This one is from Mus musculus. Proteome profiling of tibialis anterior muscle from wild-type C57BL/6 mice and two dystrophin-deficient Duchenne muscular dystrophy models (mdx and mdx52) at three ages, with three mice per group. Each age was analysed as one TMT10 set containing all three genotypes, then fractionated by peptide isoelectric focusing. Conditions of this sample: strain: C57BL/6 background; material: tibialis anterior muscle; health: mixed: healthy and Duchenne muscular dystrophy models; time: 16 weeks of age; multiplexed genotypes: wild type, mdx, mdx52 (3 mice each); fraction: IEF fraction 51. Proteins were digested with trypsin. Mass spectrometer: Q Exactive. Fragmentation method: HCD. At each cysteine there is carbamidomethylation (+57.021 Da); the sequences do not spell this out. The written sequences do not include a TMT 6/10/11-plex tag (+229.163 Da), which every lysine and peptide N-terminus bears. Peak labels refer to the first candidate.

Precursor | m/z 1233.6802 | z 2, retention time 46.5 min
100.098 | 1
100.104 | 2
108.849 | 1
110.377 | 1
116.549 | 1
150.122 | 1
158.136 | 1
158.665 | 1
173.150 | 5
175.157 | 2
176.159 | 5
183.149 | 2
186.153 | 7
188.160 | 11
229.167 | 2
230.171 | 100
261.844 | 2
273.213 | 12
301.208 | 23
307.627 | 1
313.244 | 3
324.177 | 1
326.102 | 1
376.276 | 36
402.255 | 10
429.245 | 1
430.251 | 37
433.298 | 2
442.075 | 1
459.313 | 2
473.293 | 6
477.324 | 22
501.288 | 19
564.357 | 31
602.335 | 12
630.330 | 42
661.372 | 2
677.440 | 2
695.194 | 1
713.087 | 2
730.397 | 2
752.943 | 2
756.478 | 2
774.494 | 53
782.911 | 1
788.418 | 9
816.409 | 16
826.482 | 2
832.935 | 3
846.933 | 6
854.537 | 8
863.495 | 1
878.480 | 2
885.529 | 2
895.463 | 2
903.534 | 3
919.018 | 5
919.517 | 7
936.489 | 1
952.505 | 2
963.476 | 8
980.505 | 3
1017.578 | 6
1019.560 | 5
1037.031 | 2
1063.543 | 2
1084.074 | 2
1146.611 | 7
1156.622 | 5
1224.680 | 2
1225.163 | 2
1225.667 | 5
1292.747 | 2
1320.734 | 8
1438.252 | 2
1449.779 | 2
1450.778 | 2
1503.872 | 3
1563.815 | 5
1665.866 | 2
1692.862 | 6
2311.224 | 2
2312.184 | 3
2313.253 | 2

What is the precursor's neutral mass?
From (m/z − 1.00728) × 2 we get 2465.346 Da.

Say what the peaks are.
  376.276 y1 +K
  477.324 y2 +T
  564.357 y3 +S
  677.440 y4 +L
  774.494 y5 +P
  903.534 y6 +E
  1017.578 y7 +N
  1146.611 y8 +E
  1503.872 y9 +K
  919.018 y11²⁺ +WF
  301.208 b1 +A
  430.251 b2 +E
  501.288 b3 +A
  630.330 b4 +E
  816.409 b5 +W
  963.476 b6 +F
  1320.734 b7 +K
  1449.779 b8 +E
  1563.815 b9 +N
  1692.862 b10 +E
  846.933 b10²⁺
  895.463 b11²⁺ +P
  459.313 y2-H2O
  756.478 y5-H2O
  885.529 y6-H2O
  1037.031 b14-H2O²⁺
  273.213 a1
  402.255 a2
  473.293 a3
  602.335 a4
  788.418 a5
  1292.747 a7
  1224.680 p-H2O²⁺
  1225.163 p-NH3²⁺
  730.397 internal KENE
  230.171 tag ion
  919.517 y11²⁺+i
  1450.778 b8+i

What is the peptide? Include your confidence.
AEAEWFKENEPLSTK
Est. probability: 0.99

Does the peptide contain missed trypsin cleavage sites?
1, after K7.

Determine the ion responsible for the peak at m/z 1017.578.
At m/z 1017.578 the ion is y7, which denotes the last 7 residues (NEPLSTK), charge 1+.